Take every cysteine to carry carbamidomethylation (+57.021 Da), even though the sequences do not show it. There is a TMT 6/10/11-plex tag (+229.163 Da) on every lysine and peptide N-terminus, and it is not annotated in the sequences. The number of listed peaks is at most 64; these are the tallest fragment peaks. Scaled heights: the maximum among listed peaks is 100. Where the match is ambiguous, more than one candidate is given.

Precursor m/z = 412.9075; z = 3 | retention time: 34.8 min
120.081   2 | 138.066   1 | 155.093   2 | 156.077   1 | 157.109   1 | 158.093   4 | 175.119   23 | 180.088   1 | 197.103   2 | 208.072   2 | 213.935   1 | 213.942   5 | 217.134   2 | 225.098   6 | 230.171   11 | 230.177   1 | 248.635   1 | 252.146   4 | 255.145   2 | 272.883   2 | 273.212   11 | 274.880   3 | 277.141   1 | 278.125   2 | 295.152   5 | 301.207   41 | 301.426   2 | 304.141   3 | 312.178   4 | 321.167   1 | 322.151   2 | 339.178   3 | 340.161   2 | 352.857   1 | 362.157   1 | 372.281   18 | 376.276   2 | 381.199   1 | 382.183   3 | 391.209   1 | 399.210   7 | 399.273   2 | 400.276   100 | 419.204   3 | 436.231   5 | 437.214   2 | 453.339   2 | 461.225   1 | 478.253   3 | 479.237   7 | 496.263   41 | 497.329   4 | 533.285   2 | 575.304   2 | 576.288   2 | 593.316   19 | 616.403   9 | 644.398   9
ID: AVPFPPSHR - very strong, 99%
Elemental formula: C55[13C]4H90N15[15N]O13 | Calculated monoisotopic mass: 1235.6978 Da | Precursor mass error: +2.3 ppm | Share of listed intensity explained: 86% | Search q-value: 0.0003 | Protein match: Protein phosphatase 3 catalytic subunit alpha (Ppp3ca, P63328) | Location: 20-28 | Taxon: Mus musculus | Neutral mass: 1235.701 Da | Order not shown by the fragments: none
Identified fragments:
120.081   2 "imm. F" | 138.066   1 "?" | 155.093   2 "?" | 156.077   1 "?" | 157.109   1 "y1-H2O" | 158.093   4 "y1-NH3" | 175.119   23 "y1" | 180.088   1 "?" | 197.103   2 "internal SH-CO" | 208.072   2 "?" | 213.935   1 "?" | 213.942   5 "?" | 217.134   2 "?" | 225.098   6 "internal SH" | 230.171   11 "cleaved tag" | 230.177   1 "?" | 248.635   1 "y4(2+)" | 252.146   4 "?" | 255.145   2 "?" | 272.883   2 "?" | 273.212   11 "a1" | 274.880   3 "?" | 277.141   1 "?" | 278.125   2 "?" | 295.152   5 "y2-NH3" | 301.207   41 "b1" | 301.426   2 "?" | 304.141   3 "internal PSH-H2O" | 312.178   4 "y2" | 321.167   1 "?" | 322.151   2 "internal PSH" | 339.178   3 "?" | 340.161   2 "?" | 352.857   1 "?" | 362.157   1 "?" | 372.281   18 "a2" | 376.276   2 "?" | 381.199   1 "y3-H2O" | 382.183   3 "y3-NH3" | 391.209   1 "?" | 399.210   7 "y3" | 399.273   2 "?" | 400.276   100 "b2" | 419.204   3 "internal PPSH" | 436.231   5 "?" | 437.214   2 "?" | 453.339   2 "?" | 461.225   1 "?" | 478.253   3 "y4-H2O" | 479.237   7 "y4-NH3" | 496.263   41 "y4" | 497.329   4 "b3" | 533.285   2 "?" | 575.304   2 "y5-H2O" | 576.288   2 "y5-NH3" | 593.316   19 "y5" | 616.403   9 "a4" | 644.398   9 "b4"

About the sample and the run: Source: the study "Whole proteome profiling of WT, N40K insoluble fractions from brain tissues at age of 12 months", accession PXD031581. Biological source: Mus musculus. The proteins underwent trypsin digestion. These are HCD spectra acquired on Q Exactive HF.